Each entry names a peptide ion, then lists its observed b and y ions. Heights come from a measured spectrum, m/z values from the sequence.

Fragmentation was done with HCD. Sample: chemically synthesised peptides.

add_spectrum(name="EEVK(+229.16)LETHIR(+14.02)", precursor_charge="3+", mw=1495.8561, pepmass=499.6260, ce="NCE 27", peaks=[(189.135, 25.0, "y1"), (220.142, 7.0, "y3++"), (259.092, 38.0, "b2"), (270.666, 20.0, "y4++"), (302.219, 11.0, "y2"), (335.188, 4.0, "y5++"), (358.161, 4.0, "b3"), (358.213, 21.0, "b4++"), (391.730, 15.0, "y6++"), (414.755, 18.0, "b5++"), (439.278, 23.0, "y3"), (479.276, 14.0, "b6++"), (540.325, 100.0, "y4"), (570.359, 73.0, "y7++"), (619.893, 48.0, "y8++"), (669.368, 67.0, "y5"), (715.419, 14.0, "b4"), (782.452, 32.0, "y6")])

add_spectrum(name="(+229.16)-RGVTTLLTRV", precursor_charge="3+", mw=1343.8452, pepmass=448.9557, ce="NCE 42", peaks=[(118.086, 8.0, "y1"), (193.639, 26.0, "b1++"), (222.150, 26.0, "b2++"), (271.684, 4.0, "b3++"), (274.187, 7.0, "y2"), (301.205, 5.0, "y5++"), (322.208, 11.0, "b4++"), (372.732, 60.0, "b5++"), (375.235, 40.0, "y3"), (386.271, 6.0, "b1"), (429.274, 100.0, "b6++"), (443.293, 6.0, "b2"), (485.816, 33.0, "b7++"), (488.319, 80.0, "y4"), (536.340, 14.0, "b8++"), (542.361, 5.0, "b3"), (601.403, 40.0, "y5"), (643.409, 5.0, "b4"), (702.451, 25.0, "y6"), (744.457, 16.0, "b5"), (803.499, 14.0, "y7"), (857.541, 19.0, "b6"), (959.588, 5.0, "y9"), (970.625, 2.0, "b7")])

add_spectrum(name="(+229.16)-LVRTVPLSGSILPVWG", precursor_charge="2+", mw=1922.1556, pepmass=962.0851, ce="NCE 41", peaks=[(262.119, 39.0, "y2"), (343.254, 10.0, "b1"), (361.187, 2.0, "y3"), (442.323, 8.0, "b2"), (458.240, 7.0, "y4"), (548.358, 10.0, "b8++"), (576.869, 32.0, "b9++"), (598.424, 5.0, "b3"), (620.385, 100.0, "b10++"), (676.927, 31.0, "b11++"), (699.471, 4.0, "b4"), (733.469, 12.0, "b12++"), (798.540, 4.0, "b5"), (1008.677, 2.0, "b7"), (1095.709, 2.0, "b8"), (1152.730, 5.0, "b9"), (1239.762, 22.0, "b10"), (1352.846, 9.0, "b11"), (1465.930, 4.0, "b12")])

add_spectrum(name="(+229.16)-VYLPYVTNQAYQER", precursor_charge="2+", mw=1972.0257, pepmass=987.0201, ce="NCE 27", peaks=[(175.119, 13.0, "y1"), (304.162, 1.0, "y2"), (329.239, 54.0, "b1"), (432.220, 2.0, "y3"), (492.302, 56.0, "b2"), (595.283, 3.0, "y4"), (605.386, 100.0, "b3"), (666.321, 3.0, "y5"), (684.831, 4.0, "y11++"), (702.439, 2.0, "b4"), (741.373, 2.0, "y12++"), (794.379, 1.0, "y6"), (865.502, 5.0, "b5"), (908.422, 3.0, "y7"), (964.570, 6.0, "b6"), (1009.470, 6.0, "y8"), (1065.618, 2.0, "b7"), (1108.538, 3.0, "y9"), (1271.601, 1.0, "y10"), (1307.720, 1.0, "b9"), (1368.654, 27.0, "y11"), (1378.757, 1.0, "b10"), (1481.738, 4.0, "y12"), (1644.802, 4.0, "y13")])

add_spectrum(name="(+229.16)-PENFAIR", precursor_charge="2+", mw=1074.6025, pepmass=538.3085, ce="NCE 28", peaks=[(175.119, 100.0, "y1"), (288.203, 4.0, "y2"), (359.240, 4.0, "y3"), (456.266, 23.0, "b2"), (506.309, 4.0, "y4"), (570.308, 24.0, "b3"), (620.352, 24.0, "y5"), (717.377, 30.0, "b4"), (749.394, 6.0, "y6"), (788.414, 70.0, "b5"), (901.498, 45.0, "b6")])

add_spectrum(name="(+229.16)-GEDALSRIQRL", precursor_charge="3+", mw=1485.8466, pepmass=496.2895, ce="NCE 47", peaks=[(132.102, 2.0, "y1"), (287.192, 7.0, "b1"), (288.203, 4.0, "y2"), (386.743, 3.0, "y6++"), (416.234, 17.0, "b2"), (443.285, 1.0, "y7++"), (478.804, 5.0, "y8++"), (479.761, 10.0, "b7++"), (529.346, 8.0, "y4"), (531.261, 100.0, "b3"), (536.303, 2.0, "b8++"), (600.333, 5.0, "b9++"), (602.298, 28.0, "b4"), (715.382, 4.0, "b5"), (802.414, 2.0, "b6")])